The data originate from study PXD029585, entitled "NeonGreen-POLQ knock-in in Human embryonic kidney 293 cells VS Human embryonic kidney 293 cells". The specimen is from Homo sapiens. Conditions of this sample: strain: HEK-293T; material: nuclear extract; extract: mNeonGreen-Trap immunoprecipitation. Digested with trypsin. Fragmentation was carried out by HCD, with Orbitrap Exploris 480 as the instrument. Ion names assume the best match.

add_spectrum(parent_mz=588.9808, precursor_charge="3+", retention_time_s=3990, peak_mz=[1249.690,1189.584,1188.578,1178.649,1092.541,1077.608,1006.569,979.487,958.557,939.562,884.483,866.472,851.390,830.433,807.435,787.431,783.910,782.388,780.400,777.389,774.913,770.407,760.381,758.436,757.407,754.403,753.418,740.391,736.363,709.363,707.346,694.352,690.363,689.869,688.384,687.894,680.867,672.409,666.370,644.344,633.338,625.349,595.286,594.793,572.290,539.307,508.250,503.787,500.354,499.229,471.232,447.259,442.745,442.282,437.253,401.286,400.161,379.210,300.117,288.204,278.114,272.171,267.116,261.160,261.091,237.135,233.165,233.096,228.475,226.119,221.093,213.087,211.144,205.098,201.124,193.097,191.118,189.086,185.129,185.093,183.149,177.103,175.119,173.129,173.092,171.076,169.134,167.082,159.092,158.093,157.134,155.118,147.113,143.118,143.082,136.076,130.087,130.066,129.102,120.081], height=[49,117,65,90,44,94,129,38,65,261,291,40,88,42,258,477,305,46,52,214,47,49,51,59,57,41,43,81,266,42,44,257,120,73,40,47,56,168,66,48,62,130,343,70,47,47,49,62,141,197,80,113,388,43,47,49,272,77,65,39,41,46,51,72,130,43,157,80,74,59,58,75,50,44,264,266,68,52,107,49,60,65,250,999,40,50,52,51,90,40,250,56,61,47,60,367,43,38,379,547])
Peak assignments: 175.119 is y1; 379.210 is y3; 736.363 is y6; 979.487 is y9; 770.407 is y13++; 958.557 is b8; 1249.690 is b11; 625.349 is b11++; 158.093 is y1-NH3; 120.081 is imm F; 136.076 is imm Y
Top hit: KPIYQRTAAYGHFGR - secure, 99%
Modified residues: none; Error: -0.8 ppm; Share of listed intensity explained: 16%; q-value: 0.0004; Order not shown by the fragments: K1-P2, I3-R6, T7-A8, Y10-G11, F13-G14